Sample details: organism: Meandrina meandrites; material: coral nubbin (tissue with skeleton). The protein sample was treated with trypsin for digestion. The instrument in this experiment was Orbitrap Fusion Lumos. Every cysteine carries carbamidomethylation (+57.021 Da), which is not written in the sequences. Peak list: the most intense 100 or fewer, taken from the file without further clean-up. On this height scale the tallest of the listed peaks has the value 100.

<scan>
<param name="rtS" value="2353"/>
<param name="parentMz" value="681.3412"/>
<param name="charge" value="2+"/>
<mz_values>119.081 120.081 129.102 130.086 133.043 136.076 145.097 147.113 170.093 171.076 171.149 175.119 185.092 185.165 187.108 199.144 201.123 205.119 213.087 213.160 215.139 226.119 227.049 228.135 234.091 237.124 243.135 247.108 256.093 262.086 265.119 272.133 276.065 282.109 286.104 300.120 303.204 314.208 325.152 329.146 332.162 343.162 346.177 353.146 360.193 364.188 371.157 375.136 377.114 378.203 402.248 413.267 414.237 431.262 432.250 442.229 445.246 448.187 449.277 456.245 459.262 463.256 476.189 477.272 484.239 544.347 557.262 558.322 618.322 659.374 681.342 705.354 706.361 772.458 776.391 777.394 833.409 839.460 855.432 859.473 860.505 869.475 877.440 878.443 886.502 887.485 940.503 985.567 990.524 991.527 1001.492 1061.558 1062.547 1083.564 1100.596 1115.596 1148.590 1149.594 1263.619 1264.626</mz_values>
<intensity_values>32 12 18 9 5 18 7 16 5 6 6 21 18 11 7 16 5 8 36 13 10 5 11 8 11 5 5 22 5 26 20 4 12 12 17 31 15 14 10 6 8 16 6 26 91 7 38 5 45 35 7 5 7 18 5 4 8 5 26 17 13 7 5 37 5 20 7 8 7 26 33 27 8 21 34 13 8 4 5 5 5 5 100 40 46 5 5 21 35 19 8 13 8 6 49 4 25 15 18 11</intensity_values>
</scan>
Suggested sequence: TCDVNLDIQGVK
Match probability: 99%
Modifications: only the fixed ones
Calculated mass: 1360.6657 Da
Precursor error: +1.6 ppm
Share of listed intensity explained: 27%
Cleavages seen: 9 of 11
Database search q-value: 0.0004
Neutral mass: 1360.668 Da
Residues whose order the peaks leave open: T1-C2, G10-V11
Fragment assignments: 147.113 is y1; 303.204 is y3; 431.262 is y4; 544.347 is y5; 659.374 is y6; 772.458 is y7; 886.502 is y8; 985.567 is y9; 1100.596 is y10; 262.086 is b2; 377.114 is b3; 129.102 is y1-H2O; 130.086 is y1-NH3; 414.237 is y4-NH3; 869.475 is y8-NH3; 1083.564 is y10-NH3; 234.091 is a2; 681.342 is parent²⁺; 329.146 is DVN internal; 343.162 is NLD internal; 375.136 is CDV internal; 442.229 is DVNL internal; 456.245 is NLDI internal; 133.043 is immonium C(cam)